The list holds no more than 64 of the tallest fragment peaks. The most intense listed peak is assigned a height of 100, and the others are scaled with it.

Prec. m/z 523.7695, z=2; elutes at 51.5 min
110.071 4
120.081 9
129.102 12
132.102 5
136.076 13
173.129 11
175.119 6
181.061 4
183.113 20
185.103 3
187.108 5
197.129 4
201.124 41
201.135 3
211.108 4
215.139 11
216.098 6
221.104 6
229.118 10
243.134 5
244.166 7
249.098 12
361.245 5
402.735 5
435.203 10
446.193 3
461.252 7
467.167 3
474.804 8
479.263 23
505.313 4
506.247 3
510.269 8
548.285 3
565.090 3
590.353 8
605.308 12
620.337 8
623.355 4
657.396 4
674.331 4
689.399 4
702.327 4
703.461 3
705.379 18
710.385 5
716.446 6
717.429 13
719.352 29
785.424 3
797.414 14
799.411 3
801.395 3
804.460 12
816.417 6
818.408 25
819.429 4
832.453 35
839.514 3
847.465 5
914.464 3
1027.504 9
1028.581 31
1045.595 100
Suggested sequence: EVVNGLMER
Confidence in the match: 99%
Molecular formula: C43H75N13O15S; Calculated monoisotopic mass: 1045.5226 Da; Error: +1.7 ppm; Cleavages seen: 6 of 8; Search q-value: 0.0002; Species: Homo sapiens
Assignments:
110.071 4 ?
120.081 9 ?
129.102 12 ?
132.102 5 ?
136.076 13 ?
173.129 11 ?
175.119 6 y1
181.061 4 ?
183.113 20 ?
185.103 3 ?
187.108 5 ?
197.129 4 ?
201.124 41 a2
201.135 3 ?
211.108 4 b2-H2O
215.139 11 ?
216.098 6 ?
221.104 6 ?
229.118 10 b2
243.134 5 ?
244.166 7 ?
249.098 12 ?
361.245 5 ?
402.735 5 ?
435.203 10 y3
446.193 3 ?
461.252 7 ?
467.167 3 ?
474.804 8 ?
479.263 23 ?
505.313 4 ?
506.247 3 ?
510.269 8 ?
548.285 3 y4
565.090 3 ?
590.353 8 ?
605.308 12 y5
620.337 8 ?
623.355 4 ?
657.396 4 ?
674.331 4 ?
689.399 4 ?
702.327 4 y6-NH3
703.461 3 ?
705.379 18 ?
710.385 5 ?
716.446 6 ?
717.429 13 ?
719.352 29 y6
785.424 3 ?
797.414 14 ?
799.411 3 ?
801.395 3 y7-NH3
804.460 12 ?
816.417 6 ?
818.408 25 ?
819.429 4 ?
832.453 35 ?
839.514 3 ?
847.465 5 ?
914.464 3 ?
1027.504 9 ?
1028.581 31 ?
1045.595 100 ?

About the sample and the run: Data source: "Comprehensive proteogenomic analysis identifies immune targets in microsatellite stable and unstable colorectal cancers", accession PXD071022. Source species: Homo sapiens. The sample: material: primary tumor tissue (colon); clinical group: colorectal adenocarcinoma; extract: HLA class I peptides (W6/32 immunoprecipitation). Protease digestion: not performed. Instrument of acquisition: Orbitrap Ascend.